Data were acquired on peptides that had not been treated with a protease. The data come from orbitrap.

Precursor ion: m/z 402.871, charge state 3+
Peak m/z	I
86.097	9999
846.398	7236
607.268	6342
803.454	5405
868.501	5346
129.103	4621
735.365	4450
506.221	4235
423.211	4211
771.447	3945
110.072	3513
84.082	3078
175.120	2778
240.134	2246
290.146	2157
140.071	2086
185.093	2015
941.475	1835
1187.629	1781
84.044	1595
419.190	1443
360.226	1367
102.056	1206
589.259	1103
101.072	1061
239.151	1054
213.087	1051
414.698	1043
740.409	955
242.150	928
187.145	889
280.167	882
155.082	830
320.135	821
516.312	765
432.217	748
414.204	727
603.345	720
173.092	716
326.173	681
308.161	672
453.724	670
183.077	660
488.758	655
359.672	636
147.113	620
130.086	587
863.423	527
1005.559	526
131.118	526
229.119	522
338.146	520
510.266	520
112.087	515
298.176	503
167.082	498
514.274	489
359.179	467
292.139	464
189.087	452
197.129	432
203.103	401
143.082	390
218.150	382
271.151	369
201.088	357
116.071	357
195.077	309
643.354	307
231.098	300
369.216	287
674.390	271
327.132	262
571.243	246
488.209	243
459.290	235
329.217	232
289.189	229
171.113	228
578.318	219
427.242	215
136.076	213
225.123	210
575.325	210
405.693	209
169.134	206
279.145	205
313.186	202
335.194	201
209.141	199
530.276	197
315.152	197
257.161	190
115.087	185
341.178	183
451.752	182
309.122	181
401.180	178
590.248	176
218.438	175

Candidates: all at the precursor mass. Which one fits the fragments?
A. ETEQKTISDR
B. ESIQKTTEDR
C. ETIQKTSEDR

C
Matched ions (b and y): 5 for A, 3 for B and 10 for C.

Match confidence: very high, 99%
Matched peaks: 84.044 [imm E-H2O], 84.082 [imm K-NH3], 86.097 [imm L/I], 101.072 [imm Q], 102.056 [a1], 112.087 [imm R-NH3], 175.120 [y1], 189.087 [int TS], 203.103 [a2], 213.087 [b2-H2O], 231.098 [b2], 242.150 [int IQ], 257.161 [int QK], 290.146 [y2], 326.173 [b3-H2O], 359.179 [y6-H2O 2+], 359.672 [y6-NH3 2+], 401.180 [y3-H2O], 419.190 [y3], 423.211 [y7-H2O 2+], 432.217 [y7 2+], 488.209 [y4-H2O], 488.758 [y8 2+], 506.221 [y4], 530.276 [y9-H2O 2+], 589.259 [y5-H2O], 590.248 [y5-NH3], 607.268 [y5], 735.365 [y6], 846.398 [y7-NH3], 863.423 [y7]